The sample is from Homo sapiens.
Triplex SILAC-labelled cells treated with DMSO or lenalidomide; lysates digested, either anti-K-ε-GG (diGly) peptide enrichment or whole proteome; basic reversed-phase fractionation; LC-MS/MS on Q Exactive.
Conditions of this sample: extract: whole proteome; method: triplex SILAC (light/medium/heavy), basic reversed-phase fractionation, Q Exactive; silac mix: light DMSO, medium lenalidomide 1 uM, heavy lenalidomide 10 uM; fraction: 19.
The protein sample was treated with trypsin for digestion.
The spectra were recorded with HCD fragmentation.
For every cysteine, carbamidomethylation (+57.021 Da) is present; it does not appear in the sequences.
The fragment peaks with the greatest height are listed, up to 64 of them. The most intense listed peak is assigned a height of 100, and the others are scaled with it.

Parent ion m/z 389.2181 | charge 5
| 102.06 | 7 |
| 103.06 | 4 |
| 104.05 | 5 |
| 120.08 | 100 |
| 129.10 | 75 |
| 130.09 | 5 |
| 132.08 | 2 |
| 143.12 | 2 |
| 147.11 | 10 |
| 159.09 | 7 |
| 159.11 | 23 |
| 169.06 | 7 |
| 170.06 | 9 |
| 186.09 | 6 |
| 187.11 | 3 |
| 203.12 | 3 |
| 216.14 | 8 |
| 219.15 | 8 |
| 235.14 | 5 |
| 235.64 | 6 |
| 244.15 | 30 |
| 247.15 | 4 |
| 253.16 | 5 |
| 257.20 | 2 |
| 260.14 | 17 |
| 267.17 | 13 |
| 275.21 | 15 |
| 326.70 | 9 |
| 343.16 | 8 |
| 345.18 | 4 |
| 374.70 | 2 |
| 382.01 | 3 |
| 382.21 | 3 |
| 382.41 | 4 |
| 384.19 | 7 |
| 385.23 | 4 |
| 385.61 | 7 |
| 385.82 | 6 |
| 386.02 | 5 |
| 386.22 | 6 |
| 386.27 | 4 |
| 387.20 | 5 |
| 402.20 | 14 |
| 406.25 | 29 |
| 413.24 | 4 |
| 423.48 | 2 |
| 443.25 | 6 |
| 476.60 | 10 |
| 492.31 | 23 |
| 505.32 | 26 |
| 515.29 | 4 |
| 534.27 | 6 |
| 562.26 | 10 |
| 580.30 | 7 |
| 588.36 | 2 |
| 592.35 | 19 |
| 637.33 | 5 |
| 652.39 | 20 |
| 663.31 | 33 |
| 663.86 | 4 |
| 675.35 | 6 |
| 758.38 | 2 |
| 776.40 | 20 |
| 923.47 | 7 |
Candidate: SKEGLTERFELFVMKK
ID confidence: confident
Mods: none
Elemental formula: C88H144N22O25S
Share of listed intensity explained: 61%
Bond coverage: 9 of 15
Source protein: Lysine--tRNA ligase (KARS1, Q15046)
Residues: 478-493
Taxon: Homo sapiens
Precursor neutral mass: 1941.054 Da
Fragment matches:
147.11 y1
275.21 y2
406.25 y3
505.32 y4
253.16 y4²⁺
652.39 y5
326.70 y5²⁺
476.60 y11³⁺
216.14 b2
345.18 b3
402.20 b4
515.29 b5
129.10 y1-H2O
130.09 y1-NH3
257.20 y2-H2O
384.19 b4-H2O
580.30 b10-H2O²⁺
637.33 b11-NH3²⁺
385.61 parent-H2O⁵⁺
385.82 parent-NH3⁵⁺
219.15 int FV-CO
247.15 int FV
260.14 int MK
387.20 int TER
534.27 int TERF
562.26 int ERFE
102.06 immonium E
104.05 immonium M
120.08 immonium F
386.02 parent-NH3⁵⁺ isotope
386.22 parent-NH3⁵⁺ 2nd isotope